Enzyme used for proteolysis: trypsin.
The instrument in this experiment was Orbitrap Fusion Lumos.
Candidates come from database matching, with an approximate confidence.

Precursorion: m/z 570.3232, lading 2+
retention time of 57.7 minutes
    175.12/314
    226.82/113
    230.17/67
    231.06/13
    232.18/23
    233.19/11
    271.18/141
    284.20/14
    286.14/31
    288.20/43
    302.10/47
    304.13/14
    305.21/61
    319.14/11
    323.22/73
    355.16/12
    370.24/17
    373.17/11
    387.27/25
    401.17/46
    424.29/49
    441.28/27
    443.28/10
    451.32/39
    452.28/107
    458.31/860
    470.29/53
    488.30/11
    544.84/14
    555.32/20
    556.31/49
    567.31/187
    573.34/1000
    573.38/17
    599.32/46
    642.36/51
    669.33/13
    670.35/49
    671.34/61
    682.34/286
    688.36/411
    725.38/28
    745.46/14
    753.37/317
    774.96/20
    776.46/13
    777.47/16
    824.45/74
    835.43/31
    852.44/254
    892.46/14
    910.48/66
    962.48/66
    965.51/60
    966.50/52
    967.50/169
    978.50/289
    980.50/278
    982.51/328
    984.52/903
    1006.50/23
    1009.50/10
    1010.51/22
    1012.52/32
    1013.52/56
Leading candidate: (tmtpro)-FN(deam)DAVIR, very strong
Theoretical neutral mass: 1138.6307 Da
Intensity explained: 60%
Cleavages seen: 6 of 6
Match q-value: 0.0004
Stretches of unproven order: none
Annotation: {"573.34": "y5", "458.31": "y4", "688.36": "y6", "753.37": "b4", "175.12": "y1", "682.34": "b3", "852.44": "b5", "567.31": "b2", "271.18": "y2-17", "452.28": "b1", "824.45": "a5", "671.34": "y6-17", "305.21": "tag ion", "556.31": "y5-17", "424.29": "a1", "670.35": "y6-18", "302.10": "N(deam)DA internal", "401.17": "N(deam)DAV internal", "288.20": "y2", "286.14": "DAV internal", "725.38": "a4", "441.28": "y4-17", "387.27": "y3", "555.32": "y5-18", "370.24": "y3-17", "284.20": "AVI internal", "231.06": "N(deam)D internal"}